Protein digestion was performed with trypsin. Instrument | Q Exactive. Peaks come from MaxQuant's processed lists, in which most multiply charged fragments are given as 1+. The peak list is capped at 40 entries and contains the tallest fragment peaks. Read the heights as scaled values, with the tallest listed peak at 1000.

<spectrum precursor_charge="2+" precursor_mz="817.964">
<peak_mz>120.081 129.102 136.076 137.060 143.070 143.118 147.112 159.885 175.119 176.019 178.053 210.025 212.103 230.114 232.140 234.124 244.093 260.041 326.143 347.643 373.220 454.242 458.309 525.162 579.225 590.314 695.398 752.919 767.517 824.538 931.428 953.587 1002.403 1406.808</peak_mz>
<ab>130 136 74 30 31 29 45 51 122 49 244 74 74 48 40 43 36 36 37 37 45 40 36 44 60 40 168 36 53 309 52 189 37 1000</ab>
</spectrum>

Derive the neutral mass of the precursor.
1633.913 Da [(m/z − 1.00728) × 2].

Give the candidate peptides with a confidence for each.
LDPNNKEGPVLILGR - firm

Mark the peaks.
175.12 -> y1; 212.10 -> int(PN); 232.14 -> y2; 326.14 -> int(PNN); 454.24 -> int(PNNK); 458.31 -> y4; 695.40 -> y13-NH3^2; 752.92 -> y14-NH3^2; 767.52 -> y7; 824.54 -> y8; 953.59 -> y9; 1406.81 -> y13